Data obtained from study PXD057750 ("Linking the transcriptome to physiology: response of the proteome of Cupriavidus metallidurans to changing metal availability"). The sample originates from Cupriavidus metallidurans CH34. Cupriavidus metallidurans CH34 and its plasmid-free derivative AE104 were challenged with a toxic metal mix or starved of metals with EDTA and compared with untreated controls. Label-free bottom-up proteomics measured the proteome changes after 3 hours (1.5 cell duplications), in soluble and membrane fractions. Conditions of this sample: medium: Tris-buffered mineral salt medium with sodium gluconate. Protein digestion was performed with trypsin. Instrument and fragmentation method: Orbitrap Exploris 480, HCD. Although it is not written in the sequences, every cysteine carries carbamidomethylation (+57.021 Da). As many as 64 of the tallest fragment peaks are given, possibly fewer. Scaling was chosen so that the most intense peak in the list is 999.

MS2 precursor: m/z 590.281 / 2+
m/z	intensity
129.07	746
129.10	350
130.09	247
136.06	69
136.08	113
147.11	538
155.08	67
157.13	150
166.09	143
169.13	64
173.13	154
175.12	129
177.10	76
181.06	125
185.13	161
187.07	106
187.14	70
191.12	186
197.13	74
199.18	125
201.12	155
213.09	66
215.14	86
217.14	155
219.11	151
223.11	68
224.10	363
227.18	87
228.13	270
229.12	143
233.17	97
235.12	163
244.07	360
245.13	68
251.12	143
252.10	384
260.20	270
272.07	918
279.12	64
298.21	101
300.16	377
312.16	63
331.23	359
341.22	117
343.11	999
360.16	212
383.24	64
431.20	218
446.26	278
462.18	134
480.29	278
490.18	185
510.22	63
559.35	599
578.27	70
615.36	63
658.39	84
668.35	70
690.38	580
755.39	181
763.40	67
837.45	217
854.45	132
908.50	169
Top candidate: [Gln->pyro-Glu]-QCAFMLDALK
Conf.: very high, 99%
Molecular formula: C52H82N12O15S2
Calculated mass: 1178.5464 Da
Share of listed intensity explained: 63%
Backbone bonds with an ion: 8 of 9
Organism: Cupriavidus metallidurans
Neutral mass: 1178.547 Da
Stretches of unproven order: Q1-C2
What each peak is: 129.10 = y1-H2O, 130.09 = y1-NH3, 147.11 = y1, 157.13 = int. AL-CO, 185.13 = int. AL, 187.07 = int. DA, 191.12 = int. AF-CO, 201.12 = int. LD-CO, 217.14 = int. ML-CO, 219.11 = int. AF, 229.12 = int. LD, 244.07 = a2, 245.13 = int. ML, 251.12 = int. FM-CO, 260.20 = y2, 272.07 = b2, 279.12 = int. FM, 300.16 = int. LDA, 331.23 = y3, 343.11 = b3, 360.16 = int. MLD, 431.20 = int. MLDA, 446.26 = y4, 462.18 = a4, 490.18 = b4, 559.35 = y5, 690.38 = y6, 837.45 = y7, 908.50 = y8